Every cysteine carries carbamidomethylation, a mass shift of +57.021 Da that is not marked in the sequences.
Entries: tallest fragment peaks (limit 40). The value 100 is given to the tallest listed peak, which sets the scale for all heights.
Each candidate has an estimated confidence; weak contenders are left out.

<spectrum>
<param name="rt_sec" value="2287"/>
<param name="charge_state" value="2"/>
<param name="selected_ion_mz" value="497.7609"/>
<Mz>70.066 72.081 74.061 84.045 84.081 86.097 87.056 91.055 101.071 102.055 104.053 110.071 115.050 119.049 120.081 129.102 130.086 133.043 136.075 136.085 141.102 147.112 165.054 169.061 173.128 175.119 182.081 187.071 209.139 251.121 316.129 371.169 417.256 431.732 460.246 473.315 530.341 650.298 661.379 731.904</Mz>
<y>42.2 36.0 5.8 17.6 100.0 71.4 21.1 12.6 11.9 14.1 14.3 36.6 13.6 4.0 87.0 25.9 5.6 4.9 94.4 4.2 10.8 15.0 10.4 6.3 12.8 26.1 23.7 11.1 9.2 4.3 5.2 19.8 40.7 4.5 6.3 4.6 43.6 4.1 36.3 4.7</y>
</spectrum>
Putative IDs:
1) EGFMIK[+114.0429]R | 99%
Mods: a diglycine remnant of ubiquitin on K6
Precursor error: +0.7 ppm
Matched intensity: 41%
Bond coverage: 5 of 6
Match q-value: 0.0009
Protein match: Ras GTPase-activating protein 3 (Rasa3, Q60790)
Residues: 580-586
Protein's organism: Mus musculus
Precursor neutral mass: 993.507 Da
Fragment matches: 84.045 [E-H2O immonium], 86.097 [L/I immonium], 102.055 [a1], 104.053 [M immonium], 120.081 [F immonium], 169.061 [b2-H2O], 175.119 [y1], 187.071 [b2], 316.129 [b3-H2O], 417.256 [y2], 530.341 [y3], 661.379 [y4]

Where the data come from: Taxon: Mus musculus. Protease used: trypsin. Fragment spectra were generated by HCD and measured on Q Exactive.